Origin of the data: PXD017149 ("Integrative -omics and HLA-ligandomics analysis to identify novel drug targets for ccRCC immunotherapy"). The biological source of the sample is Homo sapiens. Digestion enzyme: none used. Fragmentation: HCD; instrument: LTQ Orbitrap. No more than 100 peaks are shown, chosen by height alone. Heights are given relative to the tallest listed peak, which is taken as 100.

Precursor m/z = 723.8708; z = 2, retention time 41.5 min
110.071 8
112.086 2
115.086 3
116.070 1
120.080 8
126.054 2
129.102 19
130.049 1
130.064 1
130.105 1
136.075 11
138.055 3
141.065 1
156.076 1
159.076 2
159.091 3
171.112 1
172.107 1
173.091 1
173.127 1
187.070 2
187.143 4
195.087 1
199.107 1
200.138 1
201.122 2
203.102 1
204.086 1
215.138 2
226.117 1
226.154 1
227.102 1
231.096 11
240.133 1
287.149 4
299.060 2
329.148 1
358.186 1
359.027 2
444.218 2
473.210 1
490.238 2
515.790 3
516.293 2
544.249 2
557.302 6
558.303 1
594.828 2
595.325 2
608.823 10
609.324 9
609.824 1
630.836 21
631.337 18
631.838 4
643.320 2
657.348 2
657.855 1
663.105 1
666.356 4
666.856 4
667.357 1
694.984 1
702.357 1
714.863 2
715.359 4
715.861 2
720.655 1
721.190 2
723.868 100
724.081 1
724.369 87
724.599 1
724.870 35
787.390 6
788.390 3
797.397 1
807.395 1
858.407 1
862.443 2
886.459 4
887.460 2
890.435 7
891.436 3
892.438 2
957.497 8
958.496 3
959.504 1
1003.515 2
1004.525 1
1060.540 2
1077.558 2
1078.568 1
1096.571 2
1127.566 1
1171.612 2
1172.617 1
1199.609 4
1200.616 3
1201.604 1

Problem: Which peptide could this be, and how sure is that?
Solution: GEFRAVTELGRPD
Reliability: 99%

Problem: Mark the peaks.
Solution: prec^2 (723.868), prec^2 13C (724.369), prec^2 13C2 (724.870), y11^2 (630.836), y11^2 13C (631.337), y2 (231.096), b11^2 (608.823), b11^2 13C (609.324), y9 (957.497), imm F (120.080), b8 (890.435), y5 (557.302), y7 (787.390), y11^2 13C2 (631.838), y8 (886.459), b11-NH3 (1199.609), prec-NH3^2 (715.359), y7 13C (788.390), y9 13C (958.496), b11-NH3 13C (1200.616), b8 13C (891.436), b10 (1060.540), imm R-NH3 (112.086), y4 (444.218), prec-NH3^2 13C (715.861), b5-NH3 (544.249), b2 (187.070), b12^2 (657.348), a8 (862.443), a2 (159.076), int(VT) (201.122), prec-H2O^2 (714.863), b4 (490.238), b8 13C2 (892.438), y10-NH3 (1096.571), y8 13C (887.460), b6-NH3 (643.320), b9 (1003.515), b12^2 13C (657.855), int(AV) (171.112), b9 13C (1004.525), y9 13C2 (959.504), int(VT-CO) (173.127), y5 13C (558.303), b4-NH3 (473.210), b11^2 13C2 (609.824)

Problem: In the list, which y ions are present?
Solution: y2, y4, y5, y7, y8, y9 and y11.

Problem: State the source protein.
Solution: HLA class II histocompatibility antigen, DRB1 beta chain (HLA-DRB1, P01911), residues 74 to 86.